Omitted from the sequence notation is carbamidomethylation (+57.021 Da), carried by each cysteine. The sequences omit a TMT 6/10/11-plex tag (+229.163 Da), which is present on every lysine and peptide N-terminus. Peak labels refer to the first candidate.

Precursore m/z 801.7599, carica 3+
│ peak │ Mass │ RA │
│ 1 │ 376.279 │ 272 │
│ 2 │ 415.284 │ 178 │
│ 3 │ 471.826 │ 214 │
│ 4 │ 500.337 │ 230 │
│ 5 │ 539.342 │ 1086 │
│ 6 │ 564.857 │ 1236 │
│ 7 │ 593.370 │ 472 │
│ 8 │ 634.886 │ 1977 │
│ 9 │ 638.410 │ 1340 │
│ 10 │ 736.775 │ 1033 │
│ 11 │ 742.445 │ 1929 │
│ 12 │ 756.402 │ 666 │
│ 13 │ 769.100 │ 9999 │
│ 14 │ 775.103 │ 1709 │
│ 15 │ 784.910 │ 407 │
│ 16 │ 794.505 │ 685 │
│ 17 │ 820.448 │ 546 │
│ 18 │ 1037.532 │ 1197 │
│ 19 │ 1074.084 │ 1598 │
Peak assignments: 376.279 y1 +K, 539.342 y2 +Y, 638.410 y3 +V, 794.505 y5 +GV, 1037.532 y6 +Y[+79.9663], 415.284 b3^2 +IEK, 471.826 b4^2 +I, 500.337 b5^2 +G, 564.857 b6^2 +E, 593.370 b7^2 +G, 634.886 b8-98^2, 756.402 b9-98^2, 784.910 b10-98^2, 769.100 prec-98^3
Best match: IEKIGEGT[+79.9663]Y[+79.9663]GVVYK 99%
Modified residues: phosphorylation on T8 and phosphorylation on Y9
Molecular formula: C96[13C]12H176N19[15N]3O34P2
Matched intensity: 75%
Organism: Homo sapiens
Observed mass: 2402.258 Da
Order not shown by the fragments: I1-K3, G10-V11

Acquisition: Sample origin: Homo sapiens. Conditions of this sample: material: KRAS G12C lung cancer cell lines; genotype: KRAS G12C; extract: phosphotyrosine peptide enrichment (anti-pY-1000 and IMAC). Protein cleavage by trypsin. Instrument for these spectra: Q Exactive.